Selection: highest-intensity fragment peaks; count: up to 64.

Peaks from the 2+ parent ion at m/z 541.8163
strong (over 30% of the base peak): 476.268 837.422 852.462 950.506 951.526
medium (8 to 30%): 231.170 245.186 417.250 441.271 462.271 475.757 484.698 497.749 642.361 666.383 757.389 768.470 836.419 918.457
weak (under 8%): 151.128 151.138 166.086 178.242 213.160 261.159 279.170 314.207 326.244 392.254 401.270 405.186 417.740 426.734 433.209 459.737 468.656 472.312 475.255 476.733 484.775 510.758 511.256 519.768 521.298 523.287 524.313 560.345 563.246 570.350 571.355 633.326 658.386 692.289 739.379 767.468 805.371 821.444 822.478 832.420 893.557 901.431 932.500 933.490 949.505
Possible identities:
- VLIDPQWVL [0.99]
Modified residues: none
Chemical formula: C53H83N11O13
Calculated mass: 1081.6172 Da
Precursor mass error: +0.8 ppm
Neutral mass: 1081.618 Da
Order not fixed by the main ion series: V1-L2, P5-Q6
Fragment assignments: 231.17 = y2, 417.25 = y3, 642.36 = y5, 757.39 = y6, 213.16 = b2, 326.24 = b3, 441.27 = b4, 666.38 = b6, 852.46 = b7, 951.53 = b8, 739.38 = y6-H2O
Probable second peptide in the scan: NYGDIELLF (2+, m/z 542.27): 166.09 = y1, 279.17 = y2, 392.25 = y3, 521.30 = y4, 563.25 = b5, 692.29 = b6, 805.37 = b7, 918.46 = b8

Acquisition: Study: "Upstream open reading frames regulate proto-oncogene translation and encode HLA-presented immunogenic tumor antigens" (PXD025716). Material from Homo sapiens was analysed. Immunopeptidome study searching for HLA class I ligands derived from upstream open reading frames (uORFs) in malignant and benign tissues to find tumor-associated antigens. This deposit holds only benign CD34-enriched hematopoietic progenitor cells from five donors, each measured in 3 to 5 technical replicate injections. Sample details: material: CD34-enriched hematopoietic progenitor cells from mobilized blood; clinical group: benign (no hematological malignancy); extract: HLA class I peptides (W6/32 immunoaffinity); method: nano-LC-MS/MS, Orbitrap Fusion Lumos, CID, positive. These are peptides measured without any protease digest. Dissociation method: CID.